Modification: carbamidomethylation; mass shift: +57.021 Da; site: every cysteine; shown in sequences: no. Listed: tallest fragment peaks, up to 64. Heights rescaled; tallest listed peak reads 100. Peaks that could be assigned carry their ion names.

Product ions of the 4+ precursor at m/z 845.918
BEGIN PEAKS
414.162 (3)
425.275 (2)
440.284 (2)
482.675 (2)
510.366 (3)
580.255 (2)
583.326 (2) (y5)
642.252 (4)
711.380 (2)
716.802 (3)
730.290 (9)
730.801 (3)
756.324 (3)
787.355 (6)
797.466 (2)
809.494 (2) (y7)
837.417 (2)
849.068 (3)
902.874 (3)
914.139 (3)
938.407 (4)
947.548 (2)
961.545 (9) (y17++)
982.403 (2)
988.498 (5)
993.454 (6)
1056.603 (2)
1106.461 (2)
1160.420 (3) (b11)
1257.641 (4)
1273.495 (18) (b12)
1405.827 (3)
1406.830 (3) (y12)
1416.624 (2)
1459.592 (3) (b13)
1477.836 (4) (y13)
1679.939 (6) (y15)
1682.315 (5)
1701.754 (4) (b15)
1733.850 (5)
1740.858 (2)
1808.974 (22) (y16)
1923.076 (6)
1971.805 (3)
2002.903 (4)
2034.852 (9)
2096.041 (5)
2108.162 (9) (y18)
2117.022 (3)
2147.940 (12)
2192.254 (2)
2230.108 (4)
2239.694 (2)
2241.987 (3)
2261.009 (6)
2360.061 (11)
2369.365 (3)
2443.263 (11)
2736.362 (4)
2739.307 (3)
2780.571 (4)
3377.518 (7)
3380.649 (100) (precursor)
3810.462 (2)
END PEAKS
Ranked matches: {"NPSDPM[+15.9949]PQAPALWIETTAYALLHLLLHEGK plus a calcium ion in place of two protons (+37.947 Da), site not determined": "20%", "NP[+15.9949]SDPMPQAPALWIETTAYALLHLLLHEGK, carrying a calcium ion in place of two protons (+37.947 Da) at an undetermined site": "5%"}
The site of the modification is ambiguous.
Precursor neutral mass: 3379.643 Da

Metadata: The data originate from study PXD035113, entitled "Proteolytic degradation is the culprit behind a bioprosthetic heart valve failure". Sample source (organism): Homo sapiens. The proteins had been digested by trypsin. Data acquired on maXis.